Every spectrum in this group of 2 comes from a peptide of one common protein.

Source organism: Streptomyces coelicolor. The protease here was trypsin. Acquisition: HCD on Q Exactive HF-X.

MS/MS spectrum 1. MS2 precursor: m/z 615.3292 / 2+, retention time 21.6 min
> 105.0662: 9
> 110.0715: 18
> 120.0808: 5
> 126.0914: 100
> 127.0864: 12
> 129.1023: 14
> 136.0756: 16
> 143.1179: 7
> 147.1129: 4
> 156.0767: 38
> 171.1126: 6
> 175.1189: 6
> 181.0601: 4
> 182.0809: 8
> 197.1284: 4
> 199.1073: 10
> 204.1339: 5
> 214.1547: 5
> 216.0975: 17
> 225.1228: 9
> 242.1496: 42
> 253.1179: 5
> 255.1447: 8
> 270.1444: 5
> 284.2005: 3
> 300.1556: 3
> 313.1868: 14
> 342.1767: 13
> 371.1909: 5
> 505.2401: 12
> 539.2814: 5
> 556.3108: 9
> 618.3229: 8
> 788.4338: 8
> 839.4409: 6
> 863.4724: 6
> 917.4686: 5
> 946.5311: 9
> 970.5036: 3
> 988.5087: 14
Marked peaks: 156.08 y1 +H, 255.14 y2 +V, 342.18 y3 +S, 505.24 y4 +Y, 618.32 y5 +L, 788.43 y7 +GI, 917.47 y8 +E, 988.51 y9 +A, 242.15 b2 +AK[Acetyl], 313.19 b3 +A, 970.50 y9-18, 225.12 b2-17, 214.15 a2, 171.11 internal GI, 300.16 internal EGI, 371.19 internal K[Acetyl]AE, 110.07 imm H, 126.09 imm K(ac)-17, 136.08 imm Y, 143.12 imm K(ac)
Peptide candidates: {"AK[Acetyl]AEGILYSVH": "confident, 99%"}

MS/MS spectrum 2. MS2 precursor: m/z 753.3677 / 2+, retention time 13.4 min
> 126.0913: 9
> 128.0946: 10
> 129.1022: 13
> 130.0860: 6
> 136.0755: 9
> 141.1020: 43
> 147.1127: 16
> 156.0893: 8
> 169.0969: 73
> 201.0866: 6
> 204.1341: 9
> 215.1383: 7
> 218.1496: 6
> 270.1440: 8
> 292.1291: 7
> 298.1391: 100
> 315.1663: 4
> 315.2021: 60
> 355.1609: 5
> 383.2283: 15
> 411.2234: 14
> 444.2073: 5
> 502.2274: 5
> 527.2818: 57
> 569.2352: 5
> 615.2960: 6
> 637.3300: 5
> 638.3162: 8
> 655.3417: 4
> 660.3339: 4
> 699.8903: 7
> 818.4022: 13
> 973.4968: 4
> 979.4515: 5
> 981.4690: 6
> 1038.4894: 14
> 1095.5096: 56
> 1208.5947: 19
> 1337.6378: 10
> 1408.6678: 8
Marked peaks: 147.11 y1 +K, 218.15 y2 +A, 315.20 y3 +P, 527.28 y5 +PD, 655.34 y6 +Q, 818.40 y7 +Y, 981.47 y8 +Y, 1038.49 y9 +G, 1095.51 y10 +G, 1208.59 y11 +I, 1337.64 y12 +E, 1408.67 y13 +A, 169.10 b2 +PA, 298.14 b3 +E, 411.22 b4 +I, 979.45 b9, 129.10 y1-18, 130.09 y1-17, 637.33 y6-18, 638.32 y6-17, 141.10 a2, 270.14 a3, 383.23 a4, 201.09 internal AE, 292.13 internal YQ, 136.08 imm Y
Peptide candidates: {"PAEIGGYYQPDPAK": "confident, 99%"}

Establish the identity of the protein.
Isocitrate dehydrogenase [NADP] (idh, Q9KZF3).

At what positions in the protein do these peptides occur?
AKAEGILYSVH (243-253), PAEIGGYYQPDPAK (707-720).

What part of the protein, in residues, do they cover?
Coverage 3% (25/739 residues).